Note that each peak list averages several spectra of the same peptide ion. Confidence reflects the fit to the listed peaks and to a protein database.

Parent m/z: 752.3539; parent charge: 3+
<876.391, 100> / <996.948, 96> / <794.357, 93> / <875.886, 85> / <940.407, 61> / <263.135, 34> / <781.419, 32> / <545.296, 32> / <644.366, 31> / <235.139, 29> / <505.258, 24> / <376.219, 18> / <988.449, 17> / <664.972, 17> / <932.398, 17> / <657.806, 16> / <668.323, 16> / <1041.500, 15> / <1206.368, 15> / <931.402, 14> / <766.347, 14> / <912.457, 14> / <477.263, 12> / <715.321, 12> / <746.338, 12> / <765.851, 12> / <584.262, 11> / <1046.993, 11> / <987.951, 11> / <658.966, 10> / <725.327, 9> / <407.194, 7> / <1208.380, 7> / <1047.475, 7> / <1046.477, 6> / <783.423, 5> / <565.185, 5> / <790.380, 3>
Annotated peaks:
545.30,y5
644.37,y6
781.42,y7
912.46,y8
1041.50,y9
657.81,y11++
715.32,y12++
765.85,y13++
794.36,y14++
875.89,y15++
940.41,y16++
996.95,y17++
664.97,y17+++
1046.48,y18++
263.14,b2
376.22,b3
505.26,b4
668.32,b5
931.40,y16-H2O++
987.95,y17-H2O++
235.14,a2
477.26,a4
746.34,precursor-H2O+++
766.35,y13++ isotope
876.39,y15++ isotope
988.45,y17-H2O++ isotope
1046.99,y18++ isotope
Proposed sequence: YVLEYGTDC[Carbamidomethyl]LEMHVGAIER
Certainty: very strong, 99%
Modifications: carbamidomethylation on C9; Elemental formula: C98H151N25O32S2

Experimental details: This sample is of Zea mays origin. Tandem mass spectra were obtained by CID.